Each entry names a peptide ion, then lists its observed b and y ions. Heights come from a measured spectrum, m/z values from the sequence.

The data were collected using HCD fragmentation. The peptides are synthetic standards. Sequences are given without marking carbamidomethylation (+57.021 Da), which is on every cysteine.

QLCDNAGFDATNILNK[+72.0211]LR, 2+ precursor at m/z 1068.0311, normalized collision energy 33
175.119 26 y1
242.150 12 b2
288.203 16 y2
488.319 12 y3
517.208 1 b4
602.362 28 y4
631.250 3 b5
715.446 36 y5
759.309 2 b7
828.530 13 y6
942.573 27 y7
1043.621 35 y8
1114.658 59 y9
1229.685 60 y10
1376.753 29 y11
1433.775 100 y12
1504.812 30 y13
1618.855 19 y14
1733.882 12 y15

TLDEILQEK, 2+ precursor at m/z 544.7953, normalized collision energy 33
147.113 13 y1
215.139 31 b2
276.155 8 y2
330.166 13 b3
404.214 19 y3
459.209 4 b4
494.271 1 y8²⁺
517.298 31 y4
630.382 17 y5
759.425 32 y6
874.452 100 y7
987.536 6 y8

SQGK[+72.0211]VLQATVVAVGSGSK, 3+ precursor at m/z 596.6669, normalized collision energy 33
147.113 16 y1
216.098 19 b2
234.145 8 y2
273.119 4 b3
286.656 1 b5²⁺
291.166 12 y3
343.198 10 b6²⁺
352.701 1 y8²⁺
378.198 15 y4
407.227 10 b7²⁺
435.220 57 y5
442.745 9 b8²⁺
473.235 24 b4
493.269 8 b9²⁺
534.288 59 y6
572.304 40 b5
605.325 85 y7
685.388 22 b6
704.394 100 y8
803.462 35 y9
813.446 15 b7
884.484 8 b8
904.510 20 y10
975.547 18 y11
985.531 8 b9
1084.600 2 b10
1103.605 3 y12
1216.690 2 y13
1315.758 1 y14

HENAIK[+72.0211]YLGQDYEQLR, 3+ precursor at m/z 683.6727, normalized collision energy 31
175.119 61 y1
191.079 3 b3²⁺
267.109 43 b2
283.140 18 b5²⁺
288.203 28 y2
354.687 24 y5²⁺
383.198 75 b6²⁺
416.262 30 y3
452.189 19 b4
545.304 30 y4
549.783 10 b9²⁺
565.273 67 b5
613.812 12 b10²⁺
708.367 41 y5
765.389 93 b6
817.378 4 b13²⁺
823.394 35 y6
928.452 35 b7
951.453 30 y7
1008.474 100 y8
1041.536 6 b8
1121.559 19 y9